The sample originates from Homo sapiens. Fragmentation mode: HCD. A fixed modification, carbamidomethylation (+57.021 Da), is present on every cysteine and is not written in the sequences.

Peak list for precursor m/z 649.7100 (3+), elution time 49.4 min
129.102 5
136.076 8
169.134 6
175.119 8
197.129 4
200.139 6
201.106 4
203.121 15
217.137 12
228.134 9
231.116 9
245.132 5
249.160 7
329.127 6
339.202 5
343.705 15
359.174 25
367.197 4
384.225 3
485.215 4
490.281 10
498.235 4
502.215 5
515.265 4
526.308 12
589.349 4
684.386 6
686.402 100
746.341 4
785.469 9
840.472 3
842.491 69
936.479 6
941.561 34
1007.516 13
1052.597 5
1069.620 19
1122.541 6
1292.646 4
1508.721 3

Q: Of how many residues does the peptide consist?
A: The peptide has 17 residues.

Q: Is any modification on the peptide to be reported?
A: Yes. To report: oxidation on M6.

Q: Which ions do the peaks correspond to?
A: 175.119 (y1) | 490.281 (y4) | 589.349 (y5) | 686.402 (y6) | 343.705 (y6^2) | 785.469 (y7) | 842.491 (y8) | 941.561 (y9) | 1069.620 (y10) | 1052.597 (y10-NH3) | 169.134 (internal-VP-CO) | 197.129 (internal-VP) | 200.139 (internal-VQ-CO) | 203.121 (internal-VM-CO) | 228.134 (internal-VQ) | 231.116 (internal-VM) | 384.225 (internal-VQVG) | 136.076 (immonium Y)

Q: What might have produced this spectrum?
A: ARYLKM[Oxidation]VQVGVPVMAIR
ID confidence: 90%

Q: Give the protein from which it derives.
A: WASH complex subunit 3 (WASHC3, Q9Y3C0), residues 137 to 153.

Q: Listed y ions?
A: y1, y4, y5, y6, y7, y8, y9 and y10.

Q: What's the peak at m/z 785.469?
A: m/z: 785.469 | Ion: y7 | Description: the last 7 residues (VPVMAIR), charge 1+

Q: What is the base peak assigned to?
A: That's y6 at m/z 686.402, in other words the last 6 residues (PVMAIR), charge 1+.